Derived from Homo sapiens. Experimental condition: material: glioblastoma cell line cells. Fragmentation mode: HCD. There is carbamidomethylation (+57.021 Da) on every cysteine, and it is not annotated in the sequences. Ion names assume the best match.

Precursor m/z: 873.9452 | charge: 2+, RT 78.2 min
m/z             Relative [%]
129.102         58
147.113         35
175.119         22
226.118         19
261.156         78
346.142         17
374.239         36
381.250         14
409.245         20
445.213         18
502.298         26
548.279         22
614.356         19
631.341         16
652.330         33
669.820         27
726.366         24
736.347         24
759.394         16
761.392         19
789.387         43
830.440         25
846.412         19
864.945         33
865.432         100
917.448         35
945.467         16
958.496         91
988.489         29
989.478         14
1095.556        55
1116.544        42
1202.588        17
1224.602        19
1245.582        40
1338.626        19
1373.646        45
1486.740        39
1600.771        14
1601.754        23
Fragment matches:
- 147.113: y(1) +K
- 261.156: y(2) +N
- 374.239: y(3) +L
- 502.298: y(4) +Q
- 631.341: y(5) +E
- 759.394: y(6) +Q
- 830.440: y(7) +A
- 958.496: y(9) +GA
- 1095.556: y(10) +H
- 548.279: y(10)(2+)
- 1224.602: y(11) +E
- 1338.626: y(12) +N
- 669.820: y(12)(2+)
- 726.366: y(13)(2+) +L
- 409.245: b(4)
- 652.330: b(6) +NE
- 789.387: b(7) +H
- 846.412: b(8) +G
- 917.448: b(9) +A
- 988.489: b(10) +A
- 1116.544: b(11) +Q
- 1245.582: b(12) +E
- 1373.646: b(13) +Q
- 1486.740: b(14) +L
- 1600.771: b(15) +N
- 129.102: y(1)-H2O
- 381.250: a(4)
- 761.392: a(7)
- 864.945: parent-H2O(2+)
- 865.432: parent-NH3(2+)
Match: [Gln->pyro-Glu]-QALLNEHGAAQEQLNK
Chance of being right: 99%
Mods: cyclisation to pyroglutamate on the N-terminus; Chemical formula: C74H119N23O26; Calculated mass: 1745.8697 Da; Intensity explained: 85%; Taxon: Homo sapiens; Order taken from the database: Q1-L3